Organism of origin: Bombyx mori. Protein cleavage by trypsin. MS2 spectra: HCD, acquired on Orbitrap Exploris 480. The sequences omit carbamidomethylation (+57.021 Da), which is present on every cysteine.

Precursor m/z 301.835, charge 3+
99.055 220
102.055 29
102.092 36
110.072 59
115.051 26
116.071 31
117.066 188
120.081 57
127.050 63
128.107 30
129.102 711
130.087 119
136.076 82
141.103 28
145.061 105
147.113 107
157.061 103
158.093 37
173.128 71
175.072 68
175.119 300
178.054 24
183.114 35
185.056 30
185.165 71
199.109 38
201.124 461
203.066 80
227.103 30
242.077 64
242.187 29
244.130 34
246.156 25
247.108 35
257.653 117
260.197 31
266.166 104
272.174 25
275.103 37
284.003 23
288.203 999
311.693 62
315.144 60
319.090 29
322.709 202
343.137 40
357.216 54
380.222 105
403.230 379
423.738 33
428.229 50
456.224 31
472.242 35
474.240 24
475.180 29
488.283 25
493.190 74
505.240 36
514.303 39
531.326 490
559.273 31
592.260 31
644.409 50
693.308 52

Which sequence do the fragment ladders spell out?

Precursor m/z 301.835, charge 3+, neutral mass 902.483 Da.

y series read C-terminus first; origin at water plus a proton (19.018):
y1 175.119: +156.101 = R
y2 288.203: +113.084 = L/I
y3 403.230: +115.027 = D
y4 531.326: +128.096 = K
y5 644.409: +113.083 = L/I
The last y ion falls 259.08 short of MH+, which corresponds to tentatively C(+57.02) + V, or M + Q, order unknown

These steps get as far as (259.08 Da)LKDLR, leaving the gaps open. Each L may be isoleucine.

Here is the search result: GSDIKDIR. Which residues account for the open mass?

259.08: GSD, 259.080 by calculation
Total: 902.482 Da calculated, 902.483 Da from the precursor.

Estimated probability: 99%
Fragment ions: {"175.12": "y1+", "288.20": "y2+", "403.23": "y3+", "531.33": "y4+", "266.17": "y4++", "644.41": "y5+", "322.71": "y5++", "380.22": "y6++", "423.74": "y7++", "145.06": "b2+", "158.09": "y1-NH3+", "514.30": "y4-NH3+", "257.65": "y4-NH3++", "127.05": "b2-H2O+", "242.08": "b3-H2O+", "117.07": "a2+", "175.07": "internal SD-CO", "185.06": "internal SD-H2O", "203.07": "internal SD", "242.19": "internal IK", "244.13": "internal KD", "357.22": "internal DIK", "472.24": "internal DIKD"}